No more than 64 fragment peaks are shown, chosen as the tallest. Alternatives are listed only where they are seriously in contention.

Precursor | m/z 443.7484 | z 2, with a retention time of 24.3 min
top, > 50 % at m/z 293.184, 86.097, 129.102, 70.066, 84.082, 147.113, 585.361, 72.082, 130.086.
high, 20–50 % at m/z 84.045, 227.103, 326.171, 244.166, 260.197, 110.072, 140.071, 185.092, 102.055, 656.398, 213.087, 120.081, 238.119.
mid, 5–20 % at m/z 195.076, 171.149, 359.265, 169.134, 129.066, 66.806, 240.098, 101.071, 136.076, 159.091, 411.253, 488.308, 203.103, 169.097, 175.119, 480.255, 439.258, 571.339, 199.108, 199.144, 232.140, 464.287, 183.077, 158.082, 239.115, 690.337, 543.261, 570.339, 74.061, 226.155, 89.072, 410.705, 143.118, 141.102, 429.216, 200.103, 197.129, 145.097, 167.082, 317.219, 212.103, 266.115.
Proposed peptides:
1. ETAPEVLK, probability 99%
Mods: none
Chemical formula: C39H67N9O14
Calculated monoisotopic mass: 885.4807 Da
Mass error: +1.7 ppm
Share of listed intensity explained: 67%
Cleavages seen: 6 of 7
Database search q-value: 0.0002
Protein: 3-hydroxyacyl-CoA dehydrogenase (MXAN_5136, Q1D233)
Assigned peaks: 70.066 (imm(P)), 72.082 (imm(V)), 74.061 (imm(T)), 84.045 (imm(E-H2O)), 84.082 (imm(K-NH3)), 86.097 (imm(L/I)), 102.055 (a1), 129.102 (y1-H2O), 130.086 (y1-NH3), 141.102 (internal-AP-CO), 147.113 (y1), 169.097 (internal-AP), 199.108 (internal-PE-CO), 203.103 (a2), 213.087 (b2-H2O), 227.103 (internal-PE), 260.197 (y2), 293.184 (y5++), 326.171 (internal-PEV), 359.265 (y3), 439.258 (internal-PEVL), 488.308 (y4), 585.361 (y5), 656.398 (y6)

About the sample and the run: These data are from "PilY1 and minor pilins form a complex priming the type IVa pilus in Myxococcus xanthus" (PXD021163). Sampled organism(s): Myxococcus xanthus DK 1622. The sample: strain: DK1622 derivative. Enzymatic digestion was performed using trypsin. Spectra were acquired on Q Exactive.